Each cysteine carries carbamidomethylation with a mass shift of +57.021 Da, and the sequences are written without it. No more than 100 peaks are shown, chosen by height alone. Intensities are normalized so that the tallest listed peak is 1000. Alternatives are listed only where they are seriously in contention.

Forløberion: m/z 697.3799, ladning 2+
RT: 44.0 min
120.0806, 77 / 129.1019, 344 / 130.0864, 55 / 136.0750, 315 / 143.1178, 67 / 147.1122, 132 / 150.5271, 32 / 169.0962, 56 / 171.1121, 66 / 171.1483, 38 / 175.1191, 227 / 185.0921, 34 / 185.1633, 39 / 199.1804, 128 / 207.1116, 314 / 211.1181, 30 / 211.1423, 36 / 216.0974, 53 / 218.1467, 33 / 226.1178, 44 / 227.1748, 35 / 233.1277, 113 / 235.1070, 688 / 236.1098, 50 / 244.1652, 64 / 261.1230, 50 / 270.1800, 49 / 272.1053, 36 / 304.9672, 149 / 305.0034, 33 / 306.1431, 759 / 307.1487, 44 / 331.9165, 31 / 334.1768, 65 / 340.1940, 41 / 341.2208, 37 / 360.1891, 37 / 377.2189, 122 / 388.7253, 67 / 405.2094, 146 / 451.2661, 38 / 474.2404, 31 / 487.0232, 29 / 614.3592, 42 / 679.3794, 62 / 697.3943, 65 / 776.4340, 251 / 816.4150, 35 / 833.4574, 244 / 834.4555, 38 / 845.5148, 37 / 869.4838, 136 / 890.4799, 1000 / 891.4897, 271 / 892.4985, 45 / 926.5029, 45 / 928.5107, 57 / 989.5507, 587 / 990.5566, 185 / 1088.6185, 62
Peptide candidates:
- AYAVVGGPPGGPPVR (confidence 99%)
Molecular formula: C64H100N18O17; Precursor mass error: -4.4 ppm; Backbone bonds with an ion: 8 of 14; Taxon: Mus musculus; Observed mass: 1392.745 Da
Assignments:
  136.0750 imm. Y
  143.1178 int AV-CO
  171.1121 int AV
  175.1191 y(1)
  207.1116 a(2)
  235.1070 b(2)
  236.1098 b(2) 13C
  270.1800 int AVV
  306.1431 b(3)
  307.1487 b(3) 13C
  334.1768 int YAV
  340.1940 y(7) 2+
  377.2189 a(4)
  388.7253 y(8) 2+
  405.2094 b(4)
  451.2661 y(4)-NH3
  679.3794 y(7)
  776.4340 y(8)
  833.4574 y(9)
  834.4555 y(9) 13C
  890.4799 y(10)
  891.4897 y(10) 13C
  892.4985 y(10) 13C2
  989.5507 y(11)
  990.5566 y(11) 13C
  1088.6185 y(12)

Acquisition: Species of origin: Mus musculus. Conditions of this sample: material: male germ cells; fraction: fraction 4. Peptides were produced with trypsin as the protease. Spectra were recorded on Q Exactive HF using HCD fragmentation.